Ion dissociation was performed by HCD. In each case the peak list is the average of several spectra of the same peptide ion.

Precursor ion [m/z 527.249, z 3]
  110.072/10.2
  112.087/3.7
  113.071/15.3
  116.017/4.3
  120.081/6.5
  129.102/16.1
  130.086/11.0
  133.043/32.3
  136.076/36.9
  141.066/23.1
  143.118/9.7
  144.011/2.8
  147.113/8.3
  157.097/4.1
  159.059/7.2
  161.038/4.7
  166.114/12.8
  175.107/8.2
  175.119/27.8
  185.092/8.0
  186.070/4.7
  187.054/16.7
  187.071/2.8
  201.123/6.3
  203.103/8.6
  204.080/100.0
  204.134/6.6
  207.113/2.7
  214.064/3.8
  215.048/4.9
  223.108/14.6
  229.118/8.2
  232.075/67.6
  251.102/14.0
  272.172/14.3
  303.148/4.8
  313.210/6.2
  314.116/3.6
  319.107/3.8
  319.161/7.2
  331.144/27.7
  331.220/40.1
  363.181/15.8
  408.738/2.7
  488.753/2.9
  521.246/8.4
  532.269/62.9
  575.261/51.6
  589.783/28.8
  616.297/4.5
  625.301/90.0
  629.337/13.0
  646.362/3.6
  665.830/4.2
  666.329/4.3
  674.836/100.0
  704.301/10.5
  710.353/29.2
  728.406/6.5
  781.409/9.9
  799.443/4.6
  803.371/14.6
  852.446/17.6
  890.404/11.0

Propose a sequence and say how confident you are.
{"C[Carbamidomethyl]AVADSC[Carbamidomethyl]AVSIDRR": "99%"}

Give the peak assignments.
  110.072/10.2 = ?
  112.087/3.7 = imm. R-NH3
  113.071/15.3 = ?
  116.017/4.3 = ?
  120.081/6.5 = ?
  129.102/16.1 = ?
  130.086/11.0 = ?
  133.043/32.3 = a1
  136.076/36.9 = ?
  141.066/23.1 = ?
  143.118/9.7 = ?
  144.011/2.8 = ?
  147.113/8.3 = ?
  157.097/4.1 = ?
  159.059/7.2 = ?
  161.038/4.7 = ?
  166.114/12.8 = y2++
  175.107/8.2 = ?
  175.119/27.8 = y1
  185.092/8.0 = ?
  186.070/4.7 = ?
  187.054/16.7 = ?
  187.071/2.8 = int. AD
  201.123/6.3 = int. SI
  203.103/8.6 = ?
  204.080/100.0 = a2
  204.134/6.6 = ?
  207.113/2.7 = ?
  214.064/3.8 = b2-H2O
  215.048/4.9 = ?
  223.108/14.6 = ?
  229.118/8.2 = int. ID
  232.075/67.6 = b2
  251.102/14.0 = ?
  272.172/14.3 = ?
  303.148/4.8 = a3
  313.210/6.2 = y2-H2O
  314.116/3.6 = ?
  319.107/3.8 = int. SC[Carbamidomethyl]A
  319.161/7.2 = ?
  331.144/27.7 = b3
  331.220/40.1 = y2
  363.181/15.8 = ?
  408.738/2.7 = y7++
  488.753/2.9 = y8++
  521.246/8.4 = p-H2O+++
  532.269/62.9 = y9++
  575.261/51.6 = ?
  589.783/28.8 = y10++
  616.297/4.5 = y11-H2O++
  625.301/90.0 = y11++
  629.337/13.0 = y5-NH3
  646.362/3.6 = y5
  665.830/4.2 = y12-H2O++
  666.329/4.3 = y12-H2O++ iso1
  674.836/100.0 = y12++
  704.301/10.5 = ?
  710.353/29.2 = y13++
  728.406/6.5 = y6-NH3
  781.409/9.9 = ?
  799.443/4.6 = y7-NH3
  803.371/14.6 = ?
  852.446/17.6 = ?
  890.404/11.0 = ?

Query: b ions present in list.
b2 and b3.

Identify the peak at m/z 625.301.
m/z 625.301 is due to y11++, that is, the last 11 residues (ADSCAVSIDRR), charge 2+.

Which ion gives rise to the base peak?
m/z 674.836 represents y12++, namely the last 12 residues (VADSCAVSIDRR), charge 2+.